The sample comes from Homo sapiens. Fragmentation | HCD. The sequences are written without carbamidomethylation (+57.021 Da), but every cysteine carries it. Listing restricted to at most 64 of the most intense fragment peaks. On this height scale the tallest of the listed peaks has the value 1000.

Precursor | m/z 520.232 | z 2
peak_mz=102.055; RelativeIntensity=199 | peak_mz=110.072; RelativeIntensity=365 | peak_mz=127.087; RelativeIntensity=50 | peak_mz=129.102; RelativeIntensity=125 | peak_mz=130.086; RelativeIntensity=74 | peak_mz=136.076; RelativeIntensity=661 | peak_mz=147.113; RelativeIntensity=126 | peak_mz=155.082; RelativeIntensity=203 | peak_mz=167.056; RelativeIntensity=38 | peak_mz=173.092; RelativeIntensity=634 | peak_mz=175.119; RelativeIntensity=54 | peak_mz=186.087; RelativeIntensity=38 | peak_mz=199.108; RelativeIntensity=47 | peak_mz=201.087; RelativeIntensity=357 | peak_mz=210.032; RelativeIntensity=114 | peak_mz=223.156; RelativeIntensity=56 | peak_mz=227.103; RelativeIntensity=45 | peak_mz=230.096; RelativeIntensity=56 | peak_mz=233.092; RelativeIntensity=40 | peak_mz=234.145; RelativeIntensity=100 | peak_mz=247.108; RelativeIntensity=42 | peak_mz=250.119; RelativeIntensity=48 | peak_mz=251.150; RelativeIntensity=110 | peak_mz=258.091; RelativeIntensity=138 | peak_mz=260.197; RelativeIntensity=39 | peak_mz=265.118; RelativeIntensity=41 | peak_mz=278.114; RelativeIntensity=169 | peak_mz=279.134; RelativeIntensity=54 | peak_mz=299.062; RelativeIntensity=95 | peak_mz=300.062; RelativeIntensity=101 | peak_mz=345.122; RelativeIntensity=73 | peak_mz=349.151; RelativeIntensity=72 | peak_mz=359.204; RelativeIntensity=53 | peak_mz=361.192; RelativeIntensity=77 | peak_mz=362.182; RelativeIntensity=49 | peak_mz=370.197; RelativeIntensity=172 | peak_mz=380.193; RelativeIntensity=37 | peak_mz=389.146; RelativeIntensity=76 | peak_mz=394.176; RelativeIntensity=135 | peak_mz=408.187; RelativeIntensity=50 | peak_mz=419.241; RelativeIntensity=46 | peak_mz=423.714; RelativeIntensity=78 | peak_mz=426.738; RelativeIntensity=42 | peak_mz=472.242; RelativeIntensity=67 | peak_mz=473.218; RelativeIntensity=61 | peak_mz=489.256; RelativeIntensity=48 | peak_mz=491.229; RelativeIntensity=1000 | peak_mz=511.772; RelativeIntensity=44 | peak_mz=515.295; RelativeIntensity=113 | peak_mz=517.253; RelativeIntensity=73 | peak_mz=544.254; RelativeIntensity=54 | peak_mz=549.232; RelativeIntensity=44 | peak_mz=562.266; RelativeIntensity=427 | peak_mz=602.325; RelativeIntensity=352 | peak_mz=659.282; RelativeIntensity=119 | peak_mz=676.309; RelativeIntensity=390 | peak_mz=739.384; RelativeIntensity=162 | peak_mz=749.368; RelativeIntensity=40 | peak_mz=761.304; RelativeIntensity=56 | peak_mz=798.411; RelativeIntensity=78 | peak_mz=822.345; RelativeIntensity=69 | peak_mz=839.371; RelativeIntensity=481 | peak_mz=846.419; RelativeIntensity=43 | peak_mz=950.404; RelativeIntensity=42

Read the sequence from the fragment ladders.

For the precursor at m/z 520.232 in charge state 2+, the neutral mass is 1038.449 Da.

y series, C-terminal residue first, counted from water plus a proton (19.018):
y1 147.113: +128.095 = K
y2 234.145: +87.032 = S
y3 394.176: +160.031 = C(+57.02)
y4 491.229: +97.053 = P
y5 562.266: +71.037 = A
y6 676.309: +114.043 = N
y7 839.371: +163.062 = Y
Delta mass, final y ion to intact peptide (MH+): 200.09 = a gap that could be A + E

b-ion series, N-terminus onward, starting at 1.007 (a proton):
b2 201.087: +200.080 = a gap that could be A + E
b 549.232: +348.145 = an open gap

These singly charged ions give only part of the sequence: {200.080}YNAPCSK.

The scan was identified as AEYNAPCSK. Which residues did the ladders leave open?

Gap 200.080 -> AE (200.080)
Whole peptide: calculated 1038.444 Da, measured 1038.449.

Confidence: 99%
Labelled peaks: Imm-E (102.055); y1-H2O+ (129.102); y1-NH3+ (130.086); Imm-Y (136.076); y1+ (147.113); a2+ (173.092); int NA (186.087); b2+ (201.087); int PC-CO (230.096); y2+ (234.145); int YN-CO (250.119); int PC (258.091); int YN (278.114); int PCS (345.122); int YNA (349.151); y3+ (394.176); y4-H2O+ (473.218); y4+ (491.229); y5-H2O+ (544.254); b5+ (549.232); y5+ (562.266); y6-NH3+ (659.282); y6+ (676.309); y7-NH3+ (822.345); y7+ (839.371); y8-H2O+ (950.404)